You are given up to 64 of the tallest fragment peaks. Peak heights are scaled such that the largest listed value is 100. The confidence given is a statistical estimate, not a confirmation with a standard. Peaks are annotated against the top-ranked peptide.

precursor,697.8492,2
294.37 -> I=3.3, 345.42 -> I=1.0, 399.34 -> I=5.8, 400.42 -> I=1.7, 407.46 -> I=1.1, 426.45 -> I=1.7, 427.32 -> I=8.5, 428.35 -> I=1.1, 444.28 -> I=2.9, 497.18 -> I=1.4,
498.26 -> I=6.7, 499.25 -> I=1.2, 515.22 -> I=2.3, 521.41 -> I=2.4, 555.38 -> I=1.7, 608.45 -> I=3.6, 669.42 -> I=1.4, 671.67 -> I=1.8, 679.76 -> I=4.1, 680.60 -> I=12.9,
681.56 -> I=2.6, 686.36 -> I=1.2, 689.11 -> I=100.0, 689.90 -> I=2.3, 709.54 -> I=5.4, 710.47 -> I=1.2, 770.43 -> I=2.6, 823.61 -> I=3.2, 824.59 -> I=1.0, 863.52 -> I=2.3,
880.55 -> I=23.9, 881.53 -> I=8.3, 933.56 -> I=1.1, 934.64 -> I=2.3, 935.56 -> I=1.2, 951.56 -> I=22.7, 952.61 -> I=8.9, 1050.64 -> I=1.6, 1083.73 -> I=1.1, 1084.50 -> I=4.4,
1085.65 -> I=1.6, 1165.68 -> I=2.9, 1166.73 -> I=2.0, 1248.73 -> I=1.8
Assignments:
294.37 y2
521.41 y4
608.45 y5
709.54 y6
823.61 y7
880.55 y8
951.56 y9
1165.68 y11
444.28 b4
515.22 b5
686.36 b7
863.52 y8-NH3
934.64 y9-NH3
427.32 b4-NH3
498.26 b5-NH3
770.43 b8-NH3
1084.50 b11-NH3
689.11 precursor-H2O(2+)
428.35 b4-NH3 isotope
499.25 b5-NH3 isotope
710.47 y6 isotope
824.59 y7 isotope
881.53 y8 isotope
935.56 y9-NH3 isotope
952.61 y9 isotope
1085.65 b11-NH3 isotope
1166.73 y11 isotope
Best match: QTDVAGNTSNIFK
Conf.: almost certain
Close rivals: none close
Precursor mass error: +0.1 ppm
Matched intensity: 83%
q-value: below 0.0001
Neutral mass: 1393.684 Da
Order taken from the database: Q1-T2, D3-V4, N10-I11, F12-K13

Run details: Species in the dataset: Bathymodiolus thermophilus and Bathymodiolus azoricus. The sample: material: gill tissue. Protein digestion was performed with trypsin. Expect fragment mass errors of up to 0.5 m/z.